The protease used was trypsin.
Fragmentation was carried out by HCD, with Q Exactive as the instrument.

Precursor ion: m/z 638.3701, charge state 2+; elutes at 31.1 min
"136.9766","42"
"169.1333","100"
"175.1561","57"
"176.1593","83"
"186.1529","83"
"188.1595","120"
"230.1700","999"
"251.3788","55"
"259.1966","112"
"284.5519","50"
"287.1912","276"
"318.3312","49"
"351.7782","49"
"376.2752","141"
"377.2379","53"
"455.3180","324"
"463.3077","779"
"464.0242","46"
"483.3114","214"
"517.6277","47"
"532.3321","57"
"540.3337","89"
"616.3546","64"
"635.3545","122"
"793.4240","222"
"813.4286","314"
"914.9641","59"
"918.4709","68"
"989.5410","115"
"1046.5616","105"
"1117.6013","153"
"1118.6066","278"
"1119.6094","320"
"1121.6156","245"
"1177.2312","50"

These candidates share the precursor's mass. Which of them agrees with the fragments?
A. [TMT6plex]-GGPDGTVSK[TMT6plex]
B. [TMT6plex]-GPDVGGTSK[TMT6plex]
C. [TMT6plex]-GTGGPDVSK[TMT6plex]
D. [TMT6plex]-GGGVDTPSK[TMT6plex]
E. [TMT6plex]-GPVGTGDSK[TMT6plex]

It is E, [TMT6plex]-GPVGTGDSK[TMT6plex].

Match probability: 99%
What each peak is: {"376.2752": "y1", "463.3077": "y2", "635.3545": "y4", "793.4240": "y6", "989.5410": "y8", "287.1912": "b1", "483.3114": "b3", "540.3337": "b4", "813.4286": "b7", "259.1966": "a1", "455.3180": "a3", "230.1700": "cleaved tag"}